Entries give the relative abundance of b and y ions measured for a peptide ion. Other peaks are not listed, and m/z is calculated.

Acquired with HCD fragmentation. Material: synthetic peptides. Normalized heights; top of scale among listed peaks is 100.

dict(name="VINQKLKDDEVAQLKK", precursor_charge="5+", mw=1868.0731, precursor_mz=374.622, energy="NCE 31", Mz=np.array([147.113, 213.160, 275.208, 294.197, 343.732, 388.292, 465.766, 516.350, 523.280, 552.981, 587.388, 592.320, 643.869, 686.456, 707.917, 815.499, 1045.552]), y=np.array([100, 15, 49, 17, 12, 42, 7, 22, 14, 17, 92, 6, 15, 17, 16, 8, 8]), ion=["y1", "b2", "y2", "y5^2", "y6^2", "y3", "y8^2", "y4", "y9^2", "y14^3", "y5", "b10^2", "y11^2", "y6", "y12^2", "y7", "y9"])

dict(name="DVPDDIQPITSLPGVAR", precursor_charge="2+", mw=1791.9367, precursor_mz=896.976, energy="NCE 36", Mz=np.array([175.119, 215.103, 246.156, 312.155, 499.299, 542.209, 612.383, 655.293, 699.415, 800.462, 913.547, 1010.599, 1138.658, 1251.742, 1366.769, 1578.849]), y=np.array([5, 1, 2, 1, 21, 1, 4, 1, 8, 12, 5, 100, 18, 3, 2, 1]), ion=["y1", "b2", "y2", "b3", "y5", "b5", "y6", "b6", "y7", "y8", "y9", "y10", "y11", "y12", "y13", "y15"])

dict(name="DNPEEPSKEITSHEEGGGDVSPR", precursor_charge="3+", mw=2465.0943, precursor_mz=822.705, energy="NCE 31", Mz=np.array([175.119, 230.077, 272.172, 359.204, 456.173, 458.272, 570.257, 570.264, 573.299, 585.215, 613.773, 630.321, 664.297, 664.304, 687.342, 720.839, 732.834, 744.363, 785.361, 797.355, 849.408, 861.876, 873.406, 892.924, 941.451, 1002.449, 1004.922, 1005.972, 1139.508, 1139.521, 1226.540, 1327.587, 1327.601, 1440.671]), y=np.array([6, 3, 6, 6, 5, 49, 25, 25, 5, 5, 9, 4, 10, 10, 10, 9, 6, 37, 10, 11, 6, 7, 40, 11, 100, 39, 9, 11, 14, 14, 11, 16, 16, 4]), ion=["y1", "b2", "y2", "y3", "b4", "y4", "y11^2", "b10^2", "y5", "b5", "y12^2", "y6", "y13^2", "b12^2", "y7", "y14^2", "b13^2", "y8", "y15^2", "b14^2", "y16^2", "b15^2", "y9", "y17^2", "y18^2", "y10", "b19^2", "y19^2", "y11", "b10", "y12", "y13", "b12", "y14"])

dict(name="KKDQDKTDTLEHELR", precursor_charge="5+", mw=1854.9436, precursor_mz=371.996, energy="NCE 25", Mz=np.array([129.102, 175.119, 186.616, 209.126, 257.197, 266.149, 277.656, 282.156, 288.203, 308.158, 320.498, 338.173, 342.177, 354.180, 371.856, 398.719, 414.554, 417.246, 422.730, 434.889, 449.243, 452.897, 480.243, 480.576, 495.583, 500.283, 506.757, 530.767, 533.925, 554.305, 557.280, 561.285, 576.623, 587.309, 615.310, 651.830, 683.347, 796.431]), y=np.array([26, 26, 3, 1, 2, 7, 62, 2, 74, 3, 9, 1, 55, 5, 4, 87, 7, 100, 4, 1, 78, 13, 2, 3, 2, 1, 21, 6, 6, 28, 10, 2, 1, 4, 5, 2, 20, 3]), ion=["b2^2", "y1", "b3^2", "y3^2", "b2", "y6^3", "y4^2", "b7^3", "y2", "b5^2", "b8^3", "y8^3", "y5^2", "b9^3", "y9^3", "y6^2", "y10^3", "y3", "b7^2", "b11^3", "y7^2", "y11^3", "b8^2", "b12^3", "y12^3", "b4", "y8^2", "b9^2", "y13^3", "y4", "y9^2", "b14^3", "y14^3", "b10^2", "b5", "b11^2", "y5", "y6"])

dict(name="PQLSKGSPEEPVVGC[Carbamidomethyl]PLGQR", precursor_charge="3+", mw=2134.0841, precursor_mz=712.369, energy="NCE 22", Mz=np.array([175.119, 226.119, 339.203, 443.732, 527.264, 541.792, 570.336, 575.791, 625.325, 674.859, 698.383, 783.385, 787.388, 886.456, 888.453, 924.479, 955.494, 985.525, 1053.521, 1082.578]), y=np.array([11, 12, 12, 17, 53, 88, 23, 37, 93, 69, 15, 10, 100, 57, 9, 14, 28, 13, 43, 21]), ion=["y1", "b2", "b3", "y8^2", "b10^2", "y10^2", "y5", "b11^2", "b12^2", "b13^2", "b7", "b15^2", "y7", "y8", "b17^2", "b9", "y18^2", "y9", "b10", "y10"])

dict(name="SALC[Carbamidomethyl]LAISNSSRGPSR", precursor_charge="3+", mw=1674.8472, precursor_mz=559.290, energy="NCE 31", Mz=np.array([159.076, 175.119, 272.160, 430.720, 474.236, 530.778, 566.297, 616.312, 622.839, 702.854, 746.390, 759.396]), y=np.array([18, 20, 4, 4, 14, 32, 80, 2, 78, 100, 4, 38]), ion=["b2", "y1", "b3", "y8^2", "y9^2", "y10^2", "y11^2", "b6", "y12^2", "y13^2", "y7", "y14^2"])

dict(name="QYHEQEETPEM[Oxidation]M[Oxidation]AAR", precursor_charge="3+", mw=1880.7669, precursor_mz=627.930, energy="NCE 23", Mz=np.array([175.119, 246.156, 292.129, 306.136, 317.193, 343.648, 408.170, 419.183, 429.188, 469.707, 472.691, 523.215, 534.228, 558.231, 571.741, 598.750, 611.264, 636.262, 686.289, 709.780, 740.307, 783.298, 795.830, 815.332, 837.359, 854.335, 938.407, 944.374, 1045.422, 1067.450]), y=np.array([2, 2, 1, 2, 1, 1, 3, 100, 1, 16, 15, 24, 1, 1, 1, 1, 6, 2, 2, 1, 4, 1, 1, 4, 49, 1, 5, 12, 25, 1]), ion=["y1", "y2", "b2", "y5^2", "y3", "b5^2", "b6^2", "y7^2", "b3", "y8^2", "b7^2", "b8^2", "y9^2", "b4", "b9^2", "y10^2", "y5", "b10^2", "b5", "b11^2", "y6", "b12^2", "y13^2", "b6", "y7", "b14^2", "y8", "b7", "b8", "y9"])